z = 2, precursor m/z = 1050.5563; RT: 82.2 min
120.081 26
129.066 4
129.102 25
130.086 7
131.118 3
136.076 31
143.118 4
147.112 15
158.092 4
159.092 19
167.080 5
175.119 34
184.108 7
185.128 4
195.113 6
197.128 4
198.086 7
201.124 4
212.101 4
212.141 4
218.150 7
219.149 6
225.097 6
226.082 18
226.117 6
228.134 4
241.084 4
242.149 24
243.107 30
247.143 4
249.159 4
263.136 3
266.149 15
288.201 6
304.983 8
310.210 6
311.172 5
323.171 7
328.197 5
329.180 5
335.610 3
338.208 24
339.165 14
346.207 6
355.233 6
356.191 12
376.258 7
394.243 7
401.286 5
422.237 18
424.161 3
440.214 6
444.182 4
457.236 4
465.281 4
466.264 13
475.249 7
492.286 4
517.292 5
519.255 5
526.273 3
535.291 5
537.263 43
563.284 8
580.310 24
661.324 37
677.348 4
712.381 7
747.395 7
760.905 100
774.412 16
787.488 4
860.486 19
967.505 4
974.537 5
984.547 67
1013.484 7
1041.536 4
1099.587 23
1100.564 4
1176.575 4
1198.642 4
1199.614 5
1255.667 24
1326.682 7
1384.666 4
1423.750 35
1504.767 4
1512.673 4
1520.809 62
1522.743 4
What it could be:
1. (-17.03)-QLLQNPPAGVDPIIWEQAK - 99%
PTMs: cyclisation to pyroglutamate on the N-terminus; Calculated monoisotopic mass: 2099.1051 Da; Precursor mass error: -3.4 ppm; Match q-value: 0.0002; Source protein: Nuclear pore complex protein Nup54 (Nup54, Q8BTS4); Stretches of unproven order: Q1-L3, P12-I14
Fragment assignments: [(760.905, "y14 2+"), (984.547, "y8"), (1520.809, "y14"), (537.263, "int PPAGVD"), (661.324, "y5"), (1423.750, "y13"), (243.107, "int QN"), (129.102, "y1-H2O"), (242.149, "int LQ"), (1255.667, "y11"), (580.310, "b5"), (338.208, "b3"), (1099.587, "y9"), (159.092, "immonium W"), (422.237, "int PPAGV"), (774.412, "b7"), (147.112, "y1"), (266.149, "int PPA"), (466.264, "b4"), (356.191, "int LQN"), (563.284, "b5-NH3"), (130.086, "y1-NH3"), (218.150, "y2"), (475.249, "y4"), (712.381, "y13 2+"), (184.108, "int NP-CO"), (323.171, "int PPAG"), (226.117, "int PAG"), (346.207, "y3"), (440.214, "int PAGVD"), (195.113, "int PP"), (355.233, "int LLQ"), (310.210, "a3"), (329.180, "y3-NH3"), (328.197, "y3-H2O"), (228.134, "int AGV"), (197.128, "a2"), (129.066, "int AG"), (1198.642, "y10"), (457.236, "y4-H2O"), (212.101, "int NP"), (201.124, "y2-NH3")]

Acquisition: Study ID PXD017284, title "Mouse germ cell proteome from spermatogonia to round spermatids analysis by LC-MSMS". The sample comes from Mus musculus. Sample conditions: material: male germ cells; fraction: fraction 3. Protease for the digest: trypsin. Instrument: Q Exactive HF (fragmentation by HCD).